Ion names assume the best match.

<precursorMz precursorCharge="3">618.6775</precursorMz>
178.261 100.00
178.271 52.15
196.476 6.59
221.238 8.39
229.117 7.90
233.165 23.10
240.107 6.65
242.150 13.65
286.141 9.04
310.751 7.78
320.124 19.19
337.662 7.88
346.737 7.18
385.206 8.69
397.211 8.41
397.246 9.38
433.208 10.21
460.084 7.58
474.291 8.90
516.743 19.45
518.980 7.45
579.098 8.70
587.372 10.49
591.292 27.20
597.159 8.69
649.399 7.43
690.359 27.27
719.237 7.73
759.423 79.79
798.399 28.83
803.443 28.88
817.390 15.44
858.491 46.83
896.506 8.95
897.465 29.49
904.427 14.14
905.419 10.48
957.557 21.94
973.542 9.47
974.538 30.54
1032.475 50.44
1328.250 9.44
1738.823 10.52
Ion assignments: 474.291 [y4], 587.372 [y5], 759.423 [y7], 858.491 [y8], 957.557 [y9], 242.150 [b2], 798.399 [b7], 897.465 [b8], 286.141 [int(GDL)], 385.206 [int(VGDL)]
Sequence: IQINAEEVVVGDLVEVK 90%
Modified residues: none | Theoretical neutral mass: 1853.0146 Da | Share of listed intensity explained: 31% | Bonds covered: 7 of 16 | Order taken from the database: I1-Q2, I3-E7, G11-D12, V14-K17

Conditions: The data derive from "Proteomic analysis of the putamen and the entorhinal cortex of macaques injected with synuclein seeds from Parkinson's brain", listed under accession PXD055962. Recorded for this sample: organism: Papio (baboon). Enzymatic digestion was performed using trypsin. The fragmentation method was HCD, and the measurements were made on Orbitrap Fusion Lumos.